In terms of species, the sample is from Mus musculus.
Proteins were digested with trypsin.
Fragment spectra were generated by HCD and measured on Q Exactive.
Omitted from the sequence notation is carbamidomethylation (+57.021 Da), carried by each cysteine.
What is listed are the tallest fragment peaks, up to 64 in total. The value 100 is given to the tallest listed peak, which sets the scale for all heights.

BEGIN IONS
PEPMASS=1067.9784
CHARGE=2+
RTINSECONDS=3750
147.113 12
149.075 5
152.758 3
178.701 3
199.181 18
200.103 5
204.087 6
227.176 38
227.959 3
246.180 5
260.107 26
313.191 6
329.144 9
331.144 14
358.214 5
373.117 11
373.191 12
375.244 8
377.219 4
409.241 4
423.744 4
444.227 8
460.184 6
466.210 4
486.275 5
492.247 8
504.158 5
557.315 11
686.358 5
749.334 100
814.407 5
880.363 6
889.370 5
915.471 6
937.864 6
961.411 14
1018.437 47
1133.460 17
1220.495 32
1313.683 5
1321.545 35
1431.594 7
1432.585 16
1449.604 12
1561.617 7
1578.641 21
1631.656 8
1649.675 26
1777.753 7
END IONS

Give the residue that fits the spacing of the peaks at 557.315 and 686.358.
The gap equals 129.043 and corresponds to glutamate (E), which has a residue mass of 129.043.

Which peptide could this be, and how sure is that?
LLMQAEQTSDGPDPCDMVK (prob. 99%)

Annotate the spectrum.
147.113 [y1] | 199.181 [a2] | 200.103 [int QA] | 227.176 [b2] | 246.180 [y2] | 260.107 [int MQ] | 329.144 [int QAE] | 331.144 [int MQA] | 358.214 [b3] | 373.117 [int DPC] | 373.191 [int LMQ] | 377.219 [y3] | 444.227 [int LMQA] | 460.184 [int MQAE] | 486.275 [b4] | 492.247 [y4] | 504.158 [int PCDM] | 557.315 [b5] | 686.358 [b6] | 749.334 [y6] | 814.407 [b7] | 880.363 [y16-H2O++] | 889.370 [y16++] | 915.471 [b8] | 961.411 [y8] | 1018.437 [y9] | 1133.460 [y10] | 1220.495 [y11] | 1321.545 [y12] | 1431.594 [y13-H2O] | 1432.585 [y13-NH3] | 1449.604 [y13] | 1561.617 [y14-NH3] | 1578.641 [y14] | 1631.656 [y15-H2O] | 1649.675 [y15] | 1777.753 [y16]

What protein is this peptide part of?
Voltage-dependent calcium channel subunit alpha-2/delta-1 (Cacna2d1, O08532), residues 1030 to 1048.

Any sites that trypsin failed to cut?
Missed cleavages: none.